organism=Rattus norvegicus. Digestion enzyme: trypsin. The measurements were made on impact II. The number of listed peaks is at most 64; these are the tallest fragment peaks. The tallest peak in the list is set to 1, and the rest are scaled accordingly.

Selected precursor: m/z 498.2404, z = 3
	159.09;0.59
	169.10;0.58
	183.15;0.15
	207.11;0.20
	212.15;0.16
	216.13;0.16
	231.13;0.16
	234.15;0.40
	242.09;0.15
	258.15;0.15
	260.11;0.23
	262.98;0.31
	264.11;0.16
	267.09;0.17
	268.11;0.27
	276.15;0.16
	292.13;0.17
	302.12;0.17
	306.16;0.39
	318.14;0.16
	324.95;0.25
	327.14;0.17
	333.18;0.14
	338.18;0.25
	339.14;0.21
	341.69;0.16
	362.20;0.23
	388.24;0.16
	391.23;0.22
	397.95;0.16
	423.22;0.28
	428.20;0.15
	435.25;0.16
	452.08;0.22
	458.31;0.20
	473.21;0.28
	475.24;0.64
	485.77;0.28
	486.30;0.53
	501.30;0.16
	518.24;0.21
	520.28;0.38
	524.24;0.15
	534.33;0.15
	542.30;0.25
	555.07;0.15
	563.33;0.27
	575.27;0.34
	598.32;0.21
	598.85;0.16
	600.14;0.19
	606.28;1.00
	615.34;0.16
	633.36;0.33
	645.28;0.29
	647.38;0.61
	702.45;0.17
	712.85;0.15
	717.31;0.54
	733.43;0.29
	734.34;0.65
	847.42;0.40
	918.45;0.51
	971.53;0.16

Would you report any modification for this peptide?
The answer is no.

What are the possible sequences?
SGFWPALQMNWR (99%)

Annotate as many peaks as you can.
475.24 -> y3 | 606.28 -> y4 | 734.34 -> y5 | 847.42 -> y6 | 918.45 -> y7 | 292.13 -> b3 | 575.27 -> b5 | 717.31 -> y5-17 | 159.09 -> W immonium

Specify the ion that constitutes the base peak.
mz=606.28; ion=y4; description=the last 4 residues (MNWR), charge 1+

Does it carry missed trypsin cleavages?
No missed sites.

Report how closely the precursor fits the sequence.
theoretical_mz=498.2433; error=-5.9 ppm.

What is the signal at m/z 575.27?
Ion: b5. m/z: 575.27. Corresponds to the first 5 residues (SGFWP), charge 1+.